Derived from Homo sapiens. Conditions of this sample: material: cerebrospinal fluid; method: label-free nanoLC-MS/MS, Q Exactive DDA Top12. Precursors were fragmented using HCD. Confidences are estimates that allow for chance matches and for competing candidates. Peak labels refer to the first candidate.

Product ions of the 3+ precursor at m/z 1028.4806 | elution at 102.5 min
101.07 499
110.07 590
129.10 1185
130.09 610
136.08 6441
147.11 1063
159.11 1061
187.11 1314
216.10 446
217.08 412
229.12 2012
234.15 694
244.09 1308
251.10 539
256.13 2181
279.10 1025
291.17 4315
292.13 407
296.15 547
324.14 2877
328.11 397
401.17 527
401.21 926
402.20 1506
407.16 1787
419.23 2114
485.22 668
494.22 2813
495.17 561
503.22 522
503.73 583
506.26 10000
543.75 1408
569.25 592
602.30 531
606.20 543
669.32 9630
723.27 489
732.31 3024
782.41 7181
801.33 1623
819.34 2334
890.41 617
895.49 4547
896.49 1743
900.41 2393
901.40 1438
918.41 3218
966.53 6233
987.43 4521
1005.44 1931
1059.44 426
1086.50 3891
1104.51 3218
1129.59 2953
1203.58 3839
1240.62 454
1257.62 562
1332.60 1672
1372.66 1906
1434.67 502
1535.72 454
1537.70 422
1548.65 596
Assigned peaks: 147.11 y1+ +K, 234.15 y2+ +S, 291.17 y3+ +G, 419.23 y4+ +Q, 506.26 y5+ +S, 669.32 y6+ +Y, 782.41 y7+ +L, 895.49 y8+ +L, 966.53 y9+ +A, 1129.59 y10+ +Y, 1372.66 y12+ +DQ, 1535.72 y13+ +Y, 324.14 b2+ +HW, 569.25 b5+ +GST, 732.31 b6+ +Y, 819.34 b7+ +S, 918.41 b8+ +V, 1005.44 b9+ +S, 503.22 b9++, 1104.51 b10+ +V, 1203.58 b11+ +V, 602.30 b11++, 1332.60 b12+ +E, 1059.44 b18++, 129.10 y1-H2O+, 130.09 y1-NH3+, 401.21 y4-H2O+, 402.20 y4-NH3+, 1240.62 y11-NH3+, 801.33 b7-H2O+, 401.17 b7-H2O++, 900.41 b8-H2O+, 987.43 b9-H2O+, 494.22 b9-H2O++, 1086.50 b10-H2O+, 543.75 b10-H2O++, 296.15 a2+, 159.11 internal-SV-CO, 187.11 internal-SV, 216.10 internal-SQ, 217.08 internal-TD, 229.12 internal-VE, 244.09 internal-DQ, 251.10 internal-YS, 279.10 internal-DY, 292.13 internal-QY, 407.16 internal-YDQ, 101.07 imm(Q), 110.07 imm(H), 136.08 imm(Y), 503.73 b9++ iso1
Candidate peptides: {"HWGSTYSVSVVETDYDQYALLYSQGSK": 0.99}
Modifications: none
Theoretical neutral mass: 3082.4196 Da
Matched intensity: 92%
Protein match: Prostaglandin-H2 D-isomerase (PTGDS, P41222)
Protein's organism: Homo sapiens
Order not fixed by the main ion series: H1-W2, G3-T5, T13-D14, D16-Q17